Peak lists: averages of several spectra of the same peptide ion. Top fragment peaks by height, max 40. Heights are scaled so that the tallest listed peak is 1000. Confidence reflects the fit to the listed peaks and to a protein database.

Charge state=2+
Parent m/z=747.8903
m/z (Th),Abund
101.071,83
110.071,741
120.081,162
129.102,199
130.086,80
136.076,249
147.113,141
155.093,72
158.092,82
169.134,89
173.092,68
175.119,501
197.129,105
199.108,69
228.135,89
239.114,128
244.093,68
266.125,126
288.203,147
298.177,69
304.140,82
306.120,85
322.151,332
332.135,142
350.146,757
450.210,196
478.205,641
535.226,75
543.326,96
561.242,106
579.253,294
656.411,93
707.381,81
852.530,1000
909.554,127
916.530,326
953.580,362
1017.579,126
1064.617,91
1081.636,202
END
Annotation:
175.119	y(1) +R
916.530	y(8)
1017.579	y(9) +T
350.146	b(3) +Q(pyro)TH
478.205	b(4) +Q
579.253	b(5) +T
158.092	y(1)-NH3
543.326	y(5)-CH4SO
656.411	y(6)-CH4SO
852.530	y(8)-CH4SO
953.580	y(9)-CH4SO
1081.636	y(10)-CH4SO
332.135	b(3)-H2O
561.242	b(5)-H2O
322.151	a(3)
450.210	a(4)
169.134	internal-PV-CO
173.092	internal-TA
197.129	internal-PV
199.108	internal-TP
239.114	internal-TH
266.125	internal-HQ
298.177	internal-TPV
101.071	imm Q
110.071	imm H
Assignment: Q(pyro)THQTPVIM(ox)LTAR (90%)
Modifications: cyclisation to pyroglutamate on Q1 and oxidation on M9 | Monoisotopic mass: 1493.7660 Da | Explained intensity: 79% | Bond coverage: 4 of 12

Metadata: The sample material stems from Escherichia coli. For these spectra the fragmentation method was HCD.